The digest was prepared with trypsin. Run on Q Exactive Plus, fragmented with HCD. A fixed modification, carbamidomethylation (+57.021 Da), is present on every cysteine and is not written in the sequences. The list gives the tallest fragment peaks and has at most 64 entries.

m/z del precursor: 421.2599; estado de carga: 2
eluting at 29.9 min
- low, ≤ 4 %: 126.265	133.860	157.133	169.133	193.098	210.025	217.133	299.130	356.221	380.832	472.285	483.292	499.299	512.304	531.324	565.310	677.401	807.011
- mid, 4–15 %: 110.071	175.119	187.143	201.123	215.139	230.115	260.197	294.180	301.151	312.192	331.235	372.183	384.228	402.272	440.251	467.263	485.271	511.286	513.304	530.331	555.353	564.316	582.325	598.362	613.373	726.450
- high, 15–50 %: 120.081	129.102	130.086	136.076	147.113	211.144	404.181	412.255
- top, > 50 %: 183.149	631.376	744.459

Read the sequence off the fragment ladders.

Converting the precursor at m/z 421.2599 (2+) to neutral mass gives 840.505 Da.

The y-ion series, read from the C-terminus, with a start of 19.018 (water plus a proton):
y1 147.113: +128.095 = K
y2 260.197: +113.084 = L/I
y3 331.235: +71.038 = A
y4 402.272: +71.037 = A
y5 530.331: +128.059 = Q
y6 631.376: +101.045 = T
y7 744.459: +113.083 = L/I
From the end of the y ladder to the whole peptide (MH+): 97.05 = P

Starting from a proton (1.007), the b series reads from the N-terminus:
b2 211.144: +210.137 = a mass that would fit L/I + P
b3 312.192: +101.048 = T
b4 440.251: +128.059 = Q
b5 511.286: +71.035 = A
b6 582.325: +71.039 = A
What is left from the last b ion to MH+ less water: 241.18 = a mass that would fit K + L/I

Matched peptide: PLTQAALK. Calculated mass: 840.507 Da. The masses do not tell L from I, so that choice is not read from the ladders.

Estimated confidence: 0.99
Assigned peaks:
  147.11 y1
  260.20 y2
  331.24 y3
  402.27 y4
  530.33 y5
  631.38 y6
  744.46 y7
  211.14 b2
  312.19 b3
  440.25 b4
  511.29 b5
  582.33 b6
  129.10 y1-H2O
  130.09 y1-NH3
  513.30 y5-NH3
  613.37 y6-H2O
  726.45 y7-H2O
  294.18 b3-H2O
  564.32 b6-H2O
  677.40 b7-H2O
  183.15 a2
  483.29 a5
  412.26 precursor-H2O++
  187.14 internal-LT-CO
  215.14 internal-LT
  230.12 internal-TQ
  301.15 internal-TQA